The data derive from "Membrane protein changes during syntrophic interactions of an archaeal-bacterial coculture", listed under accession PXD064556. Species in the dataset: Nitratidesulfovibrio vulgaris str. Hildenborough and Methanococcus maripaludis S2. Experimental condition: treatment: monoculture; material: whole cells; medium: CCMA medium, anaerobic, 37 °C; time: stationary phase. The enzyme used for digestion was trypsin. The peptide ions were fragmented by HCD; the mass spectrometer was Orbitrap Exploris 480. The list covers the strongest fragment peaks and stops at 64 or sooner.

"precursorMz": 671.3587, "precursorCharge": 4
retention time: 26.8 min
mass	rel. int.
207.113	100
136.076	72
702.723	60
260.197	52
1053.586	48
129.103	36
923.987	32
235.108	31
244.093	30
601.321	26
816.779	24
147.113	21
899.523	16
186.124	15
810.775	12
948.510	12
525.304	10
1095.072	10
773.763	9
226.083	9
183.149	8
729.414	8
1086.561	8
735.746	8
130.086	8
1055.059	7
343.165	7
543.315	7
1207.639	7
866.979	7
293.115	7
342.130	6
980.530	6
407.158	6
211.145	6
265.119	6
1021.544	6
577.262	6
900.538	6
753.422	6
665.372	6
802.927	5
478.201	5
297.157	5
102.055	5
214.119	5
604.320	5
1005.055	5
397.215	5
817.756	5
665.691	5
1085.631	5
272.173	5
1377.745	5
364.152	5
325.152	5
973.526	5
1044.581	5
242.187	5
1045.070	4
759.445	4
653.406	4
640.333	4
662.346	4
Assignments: 147.113 -> y1, 260.197 -> y2, 601.321 -> y5, 729.414 -> y6, 899.523 -> y8, 1085.631 -> y10, 543.315 -> y10 2+, 802.927 -> y14 2+, 866.979 -> y15 2+, 948.510 -> y16 2+, 1005.055 -> y17 2+, 1053.586 -> y18 2+, 702.723 -> y18 3+, 735.746 -> y19 3+, 773.763 -> y20 3+, 816.779 -> y21 3+, 235.108 -> b2, 364.152 -> b3, 577.262 -> b5, 129.103 -> y1-H2O, 130.086 -> y1-NH3, 242.187 -> y2-H2O, 1044.581 -> y18-H2O 2+, 1045.070 -> y18-NH3 2+, 207.113 -> a2, 183.149 -> int. PL-CO, 186.124 -> int. NV-CO, 211.145 -> int. PL, 214.119 -> int. NV, 226.083 -> int. EN-H2O, 244.093 -> int. EN, 265.119 -> int. YE-CO, 293.115 -> int. YE, 325.152 -> int. ENV-H2O, 342.130 -> int. PED, 343.165 -> int. ENV, 407.158 -> int. YEN, 759.445 -> int. PLYKEK, 102.055 -> Imm-E, 136.076 -> Imm-Y
Assignment: AYENVPLYKEKFDSVGLKPEDIK (0.99)
Monoisotopic mass: 2681.3952 Da
Mass error: +3.9 ppm
Matched intensity: 80%
Bonds covered: 14 of 22
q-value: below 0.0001
Source protein: Coenzyme F390 synthetase (ftsA-2, Q6M0V8)
Position in protein: 29-51
Species: Methanococcus maripaludis
Measured neutral mass: 2681.406 Da
Order not shown by the fragments: A1-Y2, E10-D13, S14-V15, G16-L17, P19-D21